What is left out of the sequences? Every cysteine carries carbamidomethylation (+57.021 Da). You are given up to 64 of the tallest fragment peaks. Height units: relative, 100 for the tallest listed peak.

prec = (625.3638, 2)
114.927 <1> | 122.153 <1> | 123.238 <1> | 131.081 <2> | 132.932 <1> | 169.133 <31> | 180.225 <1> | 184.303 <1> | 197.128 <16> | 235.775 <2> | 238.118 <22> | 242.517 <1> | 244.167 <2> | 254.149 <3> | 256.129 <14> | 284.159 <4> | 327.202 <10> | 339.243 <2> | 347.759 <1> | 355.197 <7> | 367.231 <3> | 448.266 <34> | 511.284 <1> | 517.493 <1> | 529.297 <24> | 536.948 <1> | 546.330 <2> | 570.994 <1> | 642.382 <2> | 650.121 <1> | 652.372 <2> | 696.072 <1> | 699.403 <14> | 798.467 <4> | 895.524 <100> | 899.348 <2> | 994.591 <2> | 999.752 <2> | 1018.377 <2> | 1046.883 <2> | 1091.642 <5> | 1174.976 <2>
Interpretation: ASPVPVGIPTSPK 99%
Chemical formula: C57H96N14O17
Calculated mass: 1248.7078 Da
Precursor mass error: +4.2 ppm
Share of listed intensity explained: 91%
Bonds covered: 8 of 12
Protein: Synaptopodin-2 (SYNPO2, Q9UMS6)
Taxon: Homo sapiens
Matched peaks: 131.081 (a2) | 169.133 (int PV-CO) | 197.128 (int PV) | 238.118 (b3-H2O) | 244.167 (y2) | 254.149 (int PVG) | 256.129 (b3) | 284.159 (int SPV) | 327.202 (a4) | 355.197 (b4) | 367.231 (int PVGI) | 448.266 (y9²⁺) | 511.284 (y5-H2O) | 529.297 (y5) | 546.330 (y11²⁺) | 642.382 (y6) | 699.403 (y7) | 798.467 (y8) | 895.524 (y9) | 994.591 (y10) | 1091.642 (y11)

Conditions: Biological source: Homo sapiens. Spectra were acquired by HCD fragmentation.